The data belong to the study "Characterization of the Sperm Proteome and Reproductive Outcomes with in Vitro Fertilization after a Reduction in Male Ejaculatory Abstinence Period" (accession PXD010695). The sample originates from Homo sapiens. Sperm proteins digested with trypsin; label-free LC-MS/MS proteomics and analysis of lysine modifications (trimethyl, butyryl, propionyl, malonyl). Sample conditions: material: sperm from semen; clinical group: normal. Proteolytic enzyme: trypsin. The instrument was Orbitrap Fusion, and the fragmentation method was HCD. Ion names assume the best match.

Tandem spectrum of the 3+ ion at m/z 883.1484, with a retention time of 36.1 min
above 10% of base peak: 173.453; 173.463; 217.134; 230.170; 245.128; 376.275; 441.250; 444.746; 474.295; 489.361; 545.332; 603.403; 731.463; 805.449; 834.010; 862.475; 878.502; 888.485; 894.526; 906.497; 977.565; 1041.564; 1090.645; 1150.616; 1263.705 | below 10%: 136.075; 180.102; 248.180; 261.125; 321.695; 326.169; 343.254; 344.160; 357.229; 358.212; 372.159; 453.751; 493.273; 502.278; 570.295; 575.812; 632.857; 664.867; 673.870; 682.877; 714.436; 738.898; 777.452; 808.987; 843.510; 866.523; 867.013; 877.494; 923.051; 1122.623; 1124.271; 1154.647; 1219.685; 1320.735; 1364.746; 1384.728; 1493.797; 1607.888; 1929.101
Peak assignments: imm(Y) at 136.075; int. PF-CO at 217.134; cleaved tag at 230.170; int. PF at 245.128; int. PY at 261.125; b1 at 343.254; int. PFL at 358.212; y1 at 376.275; b2 at 474.295; y2 at 489.361; b3 at 545.332; y3 at 603.403; y4-NH3 at 714.436; y4 at 731.463; a5 at 777.452; b5 at 805.449; y12-H2O²⁺ at 862.475; y5-NH3 at 877.494; a6 at 878.502; b6-H2O at 888.485; y5 at 894.526; b6 at 906.497; y6-CH4SO at 977.565; y6 at 1041.564; y7-CH4SO at 1090.645; a8 at 1122.623; b8 at 1150.616; y7 at 1154.647; y8-CH4SO at 1219.685; b9 at 1263.705; y9-CH4SO at 1320.735; b10 at 1364.746; y9 at 1384.728; b11 at 1493.797
Peptide candidates:
1. [+229.1629]-LMAPYTPFLTELM[+15.9949]YQNLK[+229.1629]	confident
Molecular formula: C118[13C]8H197N23[15N]2O32S2
Calculated mass: 2646.4207 Da
Matched intensity: 71%
Cleavages seen: 15 of 17
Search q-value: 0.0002
Protein match: Isoleucine--tRNA ligase, cytoplasmic (IARS1, P41252)
Order not fixed by the main ion series: P4-Y5, P7-F8